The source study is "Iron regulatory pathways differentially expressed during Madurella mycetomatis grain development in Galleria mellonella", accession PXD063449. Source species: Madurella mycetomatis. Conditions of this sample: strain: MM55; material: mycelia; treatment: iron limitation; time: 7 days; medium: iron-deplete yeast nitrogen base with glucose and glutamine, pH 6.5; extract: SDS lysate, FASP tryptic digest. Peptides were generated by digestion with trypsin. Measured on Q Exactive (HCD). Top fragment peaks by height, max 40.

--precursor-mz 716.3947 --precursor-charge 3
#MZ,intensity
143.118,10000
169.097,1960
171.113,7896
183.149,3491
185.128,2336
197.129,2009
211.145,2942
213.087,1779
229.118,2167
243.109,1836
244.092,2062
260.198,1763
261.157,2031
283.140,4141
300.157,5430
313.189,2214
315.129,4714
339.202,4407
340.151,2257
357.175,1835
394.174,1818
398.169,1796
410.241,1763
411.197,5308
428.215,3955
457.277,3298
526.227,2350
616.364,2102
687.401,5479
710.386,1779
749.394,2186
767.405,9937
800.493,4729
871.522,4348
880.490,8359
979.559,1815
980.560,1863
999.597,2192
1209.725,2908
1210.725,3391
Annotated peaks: y2 +IK at 260.198, y5 +QDI at 616.364, y6 +A at 687.401, y7 +L at 800.493, y8 +A at 871.522, y9 +Q at 999.597, y11 +PL at 1209.725, b2 +GL at 171.113, b3 +E at 300.157, a2 at 143.118, parent-18^3 at 710.386, int. PAN at 283.140, int. LQA at 313.189, int. AQD at 315.129, int. QPL at 339.202, int. QDI at 357.175, int. DPAN at 398.169, int. PLQA at 410.241, int. PANQ at 411.197, int. LAQD at 428.215, y11+i at 1210.725
Plausible peptides: {"GLELDPANQPLQALAQDIIK": "good"}
PTMs: none; Chemical formula: C95H159N25O31; Calculated monoisotopic mass: 2146.1634 Da; Mass error: -0.5 ppm; Backbone bonds with an ion: 9 of 19; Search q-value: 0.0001; Taxon: Madurella mycetomatis; Measured neutral mass: 2146.162 Da; Order not fixed by the main ion series: G1-L2, L4-Q9, P10-L11, Q16-I18, I19-K20